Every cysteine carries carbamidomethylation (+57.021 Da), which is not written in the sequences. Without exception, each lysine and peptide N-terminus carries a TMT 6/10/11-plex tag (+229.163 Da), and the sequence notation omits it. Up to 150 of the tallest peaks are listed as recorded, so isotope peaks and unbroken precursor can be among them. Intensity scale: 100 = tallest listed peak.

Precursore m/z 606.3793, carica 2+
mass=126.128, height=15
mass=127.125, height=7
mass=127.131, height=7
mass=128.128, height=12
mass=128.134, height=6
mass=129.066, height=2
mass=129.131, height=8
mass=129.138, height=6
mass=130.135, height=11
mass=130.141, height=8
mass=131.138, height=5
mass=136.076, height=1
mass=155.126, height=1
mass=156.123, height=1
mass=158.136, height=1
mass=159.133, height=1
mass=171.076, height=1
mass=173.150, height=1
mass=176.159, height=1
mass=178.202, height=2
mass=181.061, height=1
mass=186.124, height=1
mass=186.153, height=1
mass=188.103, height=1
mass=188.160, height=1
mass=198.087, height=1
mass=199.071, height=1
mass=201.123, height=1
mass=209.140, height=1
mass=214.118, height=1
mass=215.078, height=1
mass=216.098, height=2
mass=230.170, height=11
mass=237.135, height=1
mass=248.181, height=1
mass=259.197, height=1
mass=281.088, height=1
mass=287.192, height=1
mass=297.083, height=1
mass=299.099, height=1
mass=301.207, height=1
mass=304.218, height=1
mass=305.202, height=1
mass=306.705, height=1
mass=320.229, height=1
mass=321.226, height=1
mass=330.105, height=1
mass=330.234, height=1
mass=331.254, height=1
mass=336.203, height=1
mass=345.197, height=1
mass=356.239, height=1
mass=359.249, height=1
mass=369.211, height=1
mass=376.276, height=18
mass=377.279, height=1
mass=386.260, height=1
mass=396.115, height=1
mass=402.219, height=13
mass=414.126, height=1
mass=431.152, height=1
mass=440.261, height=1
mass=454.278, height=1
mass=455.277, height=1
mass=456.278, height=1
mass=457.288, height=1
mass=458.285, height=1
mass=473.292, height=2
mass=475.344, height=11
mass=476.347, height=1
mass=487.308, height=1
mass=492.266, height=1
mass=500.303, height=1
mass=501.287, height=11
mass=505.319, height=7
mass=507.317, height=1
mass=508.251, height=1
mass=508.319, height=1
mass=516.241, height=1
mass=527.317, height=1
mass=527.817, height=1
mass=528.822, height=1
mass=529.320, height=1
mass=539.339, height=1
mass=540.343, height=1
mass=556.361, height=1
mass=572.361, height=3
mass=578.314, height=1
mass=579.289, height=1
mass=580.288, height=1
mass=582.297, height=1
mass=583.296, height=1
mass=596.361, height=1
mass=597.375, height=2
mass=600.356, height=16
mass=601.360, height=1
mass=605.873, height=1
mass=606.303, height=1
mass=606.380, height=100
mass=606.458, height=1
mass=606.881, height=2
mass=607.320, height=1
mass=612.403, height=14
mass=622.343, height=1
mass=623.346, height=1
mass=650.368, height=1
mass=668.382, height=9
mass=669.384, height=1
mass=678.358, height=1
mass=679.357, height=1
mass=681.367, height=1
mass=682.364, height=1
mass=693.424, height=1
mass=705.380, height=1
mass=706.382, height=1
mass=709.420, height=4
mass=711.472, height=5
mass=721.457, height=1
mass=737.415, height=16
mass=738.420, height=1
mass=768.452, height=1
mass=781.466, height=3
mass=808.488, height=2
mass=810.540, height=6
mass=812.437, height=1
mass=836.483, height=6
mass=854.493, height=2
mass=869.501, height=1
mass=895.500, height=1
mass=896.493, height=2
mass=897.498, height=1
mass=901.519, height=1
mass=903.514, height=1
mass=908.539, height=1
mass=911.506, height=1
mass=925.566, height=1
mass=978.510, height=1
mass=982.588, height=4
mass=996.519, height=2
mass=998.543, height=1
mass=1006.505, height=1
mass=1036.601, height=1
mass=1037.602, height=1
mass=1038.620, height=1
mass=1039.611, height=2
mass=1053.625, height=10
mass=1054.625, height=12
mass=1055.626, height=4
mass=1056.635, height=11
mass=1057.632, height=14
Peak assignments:
y1 +K	376.276
y2 +V	475.344
y3 +H	612.403
y4 +V	711.472
y4^2	356.239
y5 +V	810.540
y6 +D	925.566
b1 +G	287.192
b2 +D	402.219
b3 +V	501.287
b4 +V	600.356
b5 +H	737.415
b5^2	369.211
b6 +V	836.483
y1-NH3	359.249
y6-NH3	908.539
y6-H2O^2	454.278
a1	259.197
a3	473.292
a4	572.361
a5	709.420
a6	808.488
p-H2O^2	597.375
p^2	606.380
internal VH-CO	209.140
internal VH	237.135
internal VVH	336.203
cleaved tag	230.170
reporter ion	126.128
reporter ion	127.125
reporter ion	127.131
reporter ion	128.128
reporter ion	128.134
reporter ion	129.131
reporter ion	129.138
reporter ion	130.135
reporter ion	130.141
reporter ion	131.138
y1+i	377.279
y2+i	476.347
b4+i	601.360
p^2+i	606.881
b5+i	738.420
Sequence: GDVVHVK (0.99)
Modifications: only the fixed ones | Explained intensity: 71% | Bond coverage: 6 of 6 | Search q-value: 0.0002 | Measured neutral mass: 1210.744 Da

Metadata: Organism of origin: Mus musculus. Enzyme: trypsin. MS instrument: Orbitrap Fusion Lumos | fragmentation: HCD.